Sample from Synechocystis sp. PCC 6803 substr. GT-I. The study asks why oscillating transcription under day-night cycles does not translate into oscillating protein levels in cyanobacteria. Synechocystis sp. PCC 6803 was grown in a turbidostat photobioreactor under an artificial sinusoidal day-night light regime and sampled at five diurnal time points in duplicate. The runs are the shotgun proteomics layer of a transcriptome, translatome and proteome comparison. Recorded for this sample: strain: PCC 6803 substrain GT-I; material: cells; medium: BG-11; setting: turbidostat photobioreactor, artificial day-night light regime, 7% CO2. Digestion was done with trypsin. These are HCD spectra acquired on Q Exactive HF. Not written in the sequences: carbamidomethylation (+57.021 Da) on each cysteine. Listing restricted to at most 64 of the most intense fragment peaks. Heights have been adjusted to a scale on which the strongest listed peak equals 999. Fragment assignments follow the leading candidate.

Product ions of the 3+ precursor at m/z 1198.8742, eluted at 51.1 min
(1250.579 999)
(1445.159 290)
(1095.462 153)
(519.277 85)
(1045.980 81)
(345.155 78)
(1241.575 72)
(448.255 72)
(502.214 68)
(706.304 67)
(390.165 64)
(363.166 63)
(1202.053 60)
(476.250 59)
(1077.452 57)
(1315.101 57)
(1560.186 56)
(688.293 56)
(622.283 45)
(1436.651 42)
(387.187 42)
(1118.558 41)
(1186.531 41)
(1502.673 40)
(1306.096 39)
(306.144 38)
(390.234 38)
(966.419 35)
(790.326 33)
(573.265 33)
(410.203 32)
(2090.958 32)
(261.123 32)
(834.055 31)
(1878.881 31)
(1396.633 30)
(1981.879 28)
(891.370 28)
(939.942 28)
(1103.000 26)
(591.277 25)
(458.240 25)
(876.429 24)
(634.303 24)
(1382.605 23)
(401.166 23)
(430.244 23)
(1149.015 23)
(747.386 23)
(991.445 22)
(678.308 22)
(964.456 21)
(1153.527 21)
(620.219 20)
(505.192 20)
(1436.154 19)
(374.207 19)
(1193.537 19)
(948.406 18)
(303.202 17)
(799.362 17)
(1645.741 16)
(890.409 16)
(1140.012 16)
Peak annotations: 1250.579 = y22^2; 1445.159 = y25^2; 1095.462 = b10; 519.277 = y5; 1045.980 = y18^2; 345.155 = b4-H2O; 1241.575 = y22-H2O^2; 448.255 = a5; 706.304 = b7; 390.165 = PYE internal; 363.166 = b4; 1202.053 = y21^2; 476.250 = b5; 1077.452 = b10-H2O; 1315.101 = y23^2; 1560.186 = y27^2; 688.293 = b7-H2O; 622.283 = PPTNPD internal; 1436.651 = y25-NH3^2; 387.187 = TGID internal; 1118.558 = y10; 1502.673 = y26^2; 1306.096 = y23-H2O^2; 306.144 = b3; 390.234 = y4; 966.419 = b9; 573.265 = b6-H2O; 410.203 = PPTN internal; 2090.958 = y18; 261.123 = PY internal; 1878.881 = y16; 1396.633 = y24^2; 939.942 = y16^2; 1103.000 = y19^2; 591.277 = b6; 458.240 = b5-H2O; 876.429 = y8; 634.303 = y6; 401.166 = GIDD internal; 747.386 = y7; 678.308 = a7; 1153.527 = y20^2; 505.192 = DPYE internal; 1436.154 = y25-H2O^2; 1193.537 = y21-NH3^2; 948.406 = b9-H2O; 303.202 = y3; 890.409 = y15^2
What it could be:
1) GFTGIDDPYEPPTNPDVECRTDLEELDESVGK (confident)
PTMs: only the fixed ones
Molecular formula: C153H232N38O60S
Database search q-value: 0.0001
Protein match: Probable adenylyl-sulfate kinase (cysC, P72940)
Position in protein: 133-164
Measured neutral mass: 3593.601 Da